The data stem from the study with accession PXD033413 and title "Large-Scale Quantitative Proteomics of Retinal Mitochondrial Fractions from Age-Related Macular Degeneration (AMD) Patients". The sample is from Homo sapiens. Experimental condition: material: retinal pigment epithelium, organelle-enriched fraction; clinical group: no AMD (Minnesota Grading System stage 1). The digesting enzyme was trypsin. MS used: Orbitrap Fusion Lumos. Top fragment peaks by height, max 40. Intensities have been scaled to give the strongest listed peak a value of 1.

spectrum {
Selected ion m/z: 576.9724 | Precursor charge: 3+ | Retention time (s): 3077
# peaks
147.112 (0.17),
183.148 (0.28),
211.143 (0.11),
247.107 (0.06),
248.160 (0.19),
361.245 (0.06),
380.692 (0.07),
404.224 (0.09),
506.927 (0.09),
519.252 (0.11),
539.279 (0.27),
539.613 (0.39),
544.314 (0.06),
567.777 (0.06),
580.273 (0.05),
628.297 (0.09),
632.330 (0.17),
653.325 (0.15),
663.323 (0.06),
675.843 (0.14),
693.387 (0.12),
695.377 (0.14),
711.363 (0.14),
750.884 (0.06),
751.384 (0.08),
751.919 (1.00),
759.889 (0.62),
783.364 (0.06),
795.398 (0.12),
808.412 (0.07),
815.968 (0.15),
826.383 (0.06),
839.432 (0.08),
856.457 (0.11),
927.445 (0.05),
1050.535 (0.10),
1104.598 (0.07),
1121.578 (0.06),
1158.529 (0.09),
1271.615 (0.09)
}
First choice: LPPATQAH(+57.02)YGGAFLTK 90%
Modifications: carbamidomethylation on H8
Formula: C80H121N21O22
Mass error: -2.4 ppm
Bonds covered: 11 of 15
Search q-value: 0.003
From protein: Retinol dehydrogenase 5 (RDH5, Q92781)
Organism: Homo sapiens
Residues the ladder does not order: T5-Q6, G10-F13
Annotated peaks: 147.112 [y1+], 183.148 [a2+], 211.143 [b2+], 248.160 [y2+], 361.245 [y3+], 506.927 [y14+++], 539.279 [y15+++], 539.613 [y15+++ isotope], 663.323 [internal PATQAH(+57.02)], 675.843 [y12++], 693.387 [y7+], 711.363 [y13++], 750.884 [y14-H2O++], 751.384 [y14-NH3++], 759.889 [y14++], 808.412 [y15++], 839.432 [y8-NH3+], 856.457 [y8+], 1050.535 [y9+], 1121.578 [y10+]